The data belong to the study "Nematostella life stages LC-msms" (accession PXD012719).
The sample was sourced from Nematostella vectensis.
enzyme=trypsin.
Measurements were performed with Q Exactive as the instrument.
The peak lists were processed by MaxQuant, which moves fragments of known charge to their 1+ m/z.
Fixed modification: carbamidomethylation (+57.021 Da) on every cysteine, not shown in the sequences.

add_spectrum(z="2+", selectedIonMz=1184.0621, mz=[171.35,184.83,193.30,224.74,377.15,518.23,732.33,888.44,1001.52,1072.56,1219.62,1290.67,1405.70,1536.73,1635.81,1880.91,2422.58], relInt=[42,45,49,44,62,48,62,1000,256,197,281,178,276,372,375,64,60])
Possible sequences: {"VDGDTMIVMDAFALPVEGTETR": "90%"}
Modified residues: none; Molecular formula: C101H163N25O36S2; Precursor mass error: -1.6 ppm; Intensity explained: 86%; Cleavages seen: 8 of 21; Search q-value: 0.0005; Protein: COP9 signalosome complex subunit 5 (NEMVEDRAFT_v1g182399, A7RVE8); Residues: 82-103; Stretches of unproven order: V1-I7, P15-R22
Fragment assignments:
m/z 888.44: y8
m/z 1001.52: y9
m/z 1072.56: y10
m/z 1219.62: y11
m/z 1290.67: y12
m/z 1405.70: y13
m/z 1536.73: y14
m/z 1635.81: y15